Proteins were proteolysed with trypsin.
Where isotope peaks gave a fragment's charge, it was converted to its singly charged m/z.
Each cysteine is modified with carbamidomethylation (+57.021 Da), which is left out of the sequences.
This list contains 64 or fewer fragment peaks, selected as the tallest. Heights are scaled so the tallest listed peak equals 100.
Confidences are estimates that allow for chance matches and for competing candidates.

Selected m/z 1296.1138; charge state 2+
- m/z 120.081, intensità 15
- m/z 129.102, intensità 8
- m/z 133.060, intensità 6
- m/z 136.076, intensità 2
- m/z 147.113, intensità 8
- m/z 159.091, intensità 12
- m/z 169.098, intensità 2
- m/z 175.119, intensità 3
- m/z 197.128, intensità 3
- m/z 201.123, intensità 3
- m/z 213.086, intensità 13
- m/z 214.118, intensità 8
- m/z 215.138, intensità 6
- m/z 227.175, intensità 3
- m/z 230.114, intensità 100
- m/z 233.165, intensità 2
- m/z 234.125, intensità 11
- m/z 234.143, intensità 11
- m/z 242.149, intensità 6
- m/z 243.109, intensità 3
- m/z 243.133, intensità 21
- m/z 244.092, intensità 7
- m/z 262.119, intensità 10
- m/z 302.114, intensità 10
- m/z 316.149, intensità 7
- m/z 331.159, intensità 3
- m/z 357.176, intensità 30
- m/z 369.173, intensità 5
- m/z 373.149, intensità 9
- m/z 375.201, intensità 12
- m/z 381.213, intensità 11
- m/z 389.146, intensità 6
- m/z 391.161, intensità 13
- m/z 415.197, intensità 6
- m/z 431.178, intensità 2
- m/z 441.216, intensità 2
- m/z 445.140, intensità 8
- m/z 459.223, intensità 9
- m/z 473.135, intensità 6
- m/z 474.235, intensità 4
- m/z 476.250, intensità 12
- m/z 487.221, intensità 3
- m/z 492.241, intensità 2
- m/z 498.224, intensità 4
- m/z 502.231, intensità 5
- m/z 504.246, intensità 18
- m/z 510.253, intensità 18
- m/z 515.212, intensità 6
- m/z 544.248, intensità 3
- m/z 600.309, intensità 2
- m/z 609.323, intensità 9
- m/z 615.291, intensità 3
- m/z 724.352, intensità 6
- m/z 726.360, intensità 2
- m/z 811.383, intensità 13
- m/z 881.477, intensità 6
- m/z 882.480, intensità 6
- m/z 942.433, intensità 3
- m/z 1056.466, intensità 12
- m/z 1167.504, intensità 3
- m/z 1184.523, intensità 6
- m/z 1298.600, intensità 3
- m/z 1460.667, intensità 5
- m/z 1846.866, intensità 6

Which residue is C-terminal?
K (lysine).

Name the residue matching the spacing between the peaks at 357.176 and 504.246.
Peak-to-peak difference 147.070; matches phenylalanine (F), residue mass 147.068.

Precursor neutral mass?
Applying (m/z − 1.00728) × 2 yields 2590.213 Da.

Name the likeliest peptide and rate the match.
IENFLQGSLEYLQNMSDVEFSK
Probability correct: 0.90
Not ruled out: none close

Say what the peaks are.
357.176 b3; 243.133 b2; 510.253 y4; 504.246 b4; 120.081 immonium F; 391.161 int ENF; 811.383 y7; 375.201 int NFL; 1056.466 y9; 476.250 a4; 381.213 y3; 234.143 y2; 609.323 y5; 373.149 int ENF-H2O; 129.102 y1-H2O; 147.113 y1; 215.138 a2; 1184.523 y10; 1846.866 y16; 724.352 y6; 1460.667 y12; 1167.504 y10-NH3; 487.221 b4-NH3; 136.076 immonium Y; 492.241 y4-H2O; 431.178 int SDVE